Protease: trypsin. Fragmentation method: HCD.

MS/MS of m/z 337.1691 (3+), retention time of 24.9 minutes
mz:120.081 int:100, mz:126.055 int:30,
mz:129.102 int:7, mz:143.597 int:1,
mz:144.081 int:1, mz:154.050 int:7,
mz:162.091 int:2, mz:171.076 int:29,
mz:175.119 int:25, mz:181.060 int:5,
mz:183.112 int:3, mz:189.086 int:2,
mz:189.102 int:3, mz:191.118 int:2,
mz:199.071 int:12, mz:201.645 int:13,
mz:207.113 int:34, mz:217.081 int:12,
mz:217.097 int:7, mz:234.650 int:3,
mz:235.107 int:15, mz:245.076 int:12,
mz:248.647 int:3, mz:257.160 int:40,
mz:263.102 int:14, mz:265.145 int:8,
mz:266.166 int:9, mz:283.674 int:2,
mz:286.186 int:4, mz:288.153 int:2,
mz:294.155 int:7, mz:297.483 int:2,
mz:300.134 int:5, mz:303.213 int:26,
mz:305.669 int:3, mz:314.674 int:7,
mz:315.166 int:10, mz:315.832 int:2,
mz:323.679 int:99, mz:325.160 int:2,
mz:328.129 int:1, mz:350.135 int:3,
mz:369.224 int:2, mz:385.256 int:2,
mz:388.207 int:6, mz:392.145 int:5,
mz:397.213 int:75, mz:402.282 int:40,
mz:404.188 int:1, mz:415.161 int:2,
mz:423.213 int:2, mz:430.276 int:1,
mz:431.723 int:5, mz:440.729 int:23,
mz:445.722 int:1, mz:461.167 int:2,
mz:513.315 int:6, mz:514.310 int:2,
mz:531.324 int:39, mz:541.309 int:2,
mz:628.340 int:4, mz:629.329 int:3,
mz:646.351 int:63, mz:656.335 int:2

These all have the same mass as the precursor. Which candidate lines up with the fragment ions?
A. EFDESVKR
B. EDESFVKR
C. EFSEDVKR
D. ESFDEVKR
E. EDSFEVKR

(D)

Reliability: 0.99
Identified fragments:
120.08	immonium F
143.60	y2-NH3++
175.12	y1+
189.09	a2+
199.07	b2-H2O+
201.65	y3++
207.11	internal SF-CO
217.08	b2+
217.10	internal SF-H2O
235.11	internal SF
245.08	internal DE
257.16	y4-H2O++
263.10	internal FD
265.15	y6+++
266.17	y4++
286.19	y2-NH3+
294.16	y7+++
303.21	y2+
314.67	y5-H2O++
315.17	y5-NH3++
323.68	y5++
350.14	internal SFD
385.26	y3-NH3+
388.21	y6-H2O++
392.15	internal FDE
397.21	y6++
402.28	y3+
431.72	y7-H2O++
440.73	y7++
461.17	b4-H2O+
513.32	y4-H2O+
531.32	y4+
628.34	y5-H2O+
629.33	y5-NH3+
646.35	y5+